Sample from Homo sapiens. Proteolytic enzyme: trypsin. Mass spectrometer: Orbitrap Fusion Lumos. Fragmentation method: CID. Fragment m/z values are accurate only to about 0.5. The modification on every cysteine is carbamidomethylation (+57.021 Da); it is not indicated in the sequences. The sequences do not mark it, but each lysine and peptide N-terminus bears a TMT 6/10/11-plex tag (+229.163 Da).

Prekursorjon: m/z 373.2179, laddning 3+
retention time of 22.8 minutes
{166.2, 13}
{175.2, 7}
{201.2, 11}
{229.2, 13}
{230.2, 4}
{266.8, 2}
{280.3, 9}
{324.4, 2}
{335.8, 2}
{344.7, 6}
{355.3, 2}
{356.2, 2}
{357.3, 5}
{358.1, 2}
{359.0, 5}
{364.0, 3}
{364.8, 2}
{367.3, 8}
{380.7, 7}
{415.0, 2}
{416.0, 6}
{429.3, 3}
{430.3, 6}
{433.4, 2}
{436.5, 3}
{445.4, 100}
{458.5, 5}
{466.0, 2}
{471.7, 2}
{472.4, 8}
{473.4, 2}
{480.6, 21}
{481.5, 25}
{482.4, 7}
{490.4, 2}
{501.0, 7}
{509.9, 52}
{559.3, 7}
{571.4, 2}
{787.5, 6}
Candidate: VTEEAIAR - good, 90%
PTMs: only the fixed ones | Elemental formula: C45[13C]4H85N12[15N]O16 | Mass error: -2.1 ppm | Organism: Homo sapiens
Annotated peaks:
| m/z | ion |
|---|---|
| 175.2 | y1 |
| 229.2 | y2-NH3 |
| 280.3 | y5(2+) |
| 367.3 | precursor-H2O(3+) |
| 472.4 | b7(2+) |